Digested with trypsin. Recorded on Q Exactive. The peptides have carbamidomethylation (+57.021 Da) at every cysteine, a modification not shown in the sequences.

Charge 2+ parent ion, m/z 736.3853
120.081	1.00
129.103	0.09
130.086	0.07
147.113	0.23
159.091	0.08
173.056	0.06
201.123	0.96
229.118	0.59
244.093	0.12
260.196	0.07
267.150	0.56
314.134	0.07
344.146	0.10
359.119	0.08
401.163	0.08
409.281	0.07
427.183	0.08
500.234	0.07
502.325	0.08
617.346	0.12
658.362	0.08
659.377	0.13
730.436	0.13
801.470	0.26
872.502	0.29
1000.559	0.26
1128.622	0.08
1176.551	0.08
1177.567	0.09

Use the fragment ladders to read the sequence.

Since the precursor at m/z 736.3853 has charge 2+, its neutral mass is 1470.756 Da.

Starting from water plus a proton (19.018), the y series reads from the C-terminus:
y1 147.113: +128.095 = K
y2 260.196: +113.083 = L/I
y4 502.325: +242.129 = a mass that would fit E + L/I, or K + N
y5 617.346: +115.021 = D
y6 730.436: +113.090 = L/I
y7 801.470: +71.034 = A
y8 872.502: +71.032 = A
y9 1000.559: +128.057 = Q
y ion 1128.622: +128.063 = a mass that would fit Q, or A + G
From the last y ion up to MH+: 343.14 = a gap (residues unknown)

b ions, from the N-terminus, starting at a proton (1.007):
b2 229.118: +228.111 = a mass that would fit D + L/I, or E + V, or M + P
b3 344.146: +115.028 = D
b4 401.163: +57.017 = G

The complement of y 1000.559 lies 71.05 from b 401.163: A

Sequence with mass gaps: [228.111]DGAQAALD[242.129]LK. Read L as L or I.

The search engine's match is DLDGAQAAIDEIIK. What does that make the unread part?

228.111: DL, 228.111 by calculation
242.129: EI, 242.127 by calculation
Calculated mass 1470.757 Da; observed 1470.756 Da.

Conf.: 0.99
Annotation: 129.10 y1-H2O | 130.09 y1-NH3 | 147.11 y1 | 173.06 internal-DG | 201.12 a2 | 229.12 b2 | 244.09 internal-DGA | 260.20 y2 | 344.15 b3 | 401.16 b4 | 502.33 y4 | 617.35 y5 | 730.44 y6 | 801.47 y7 | 872.50 y8 | 1000.56 y9 | 1128.62 y11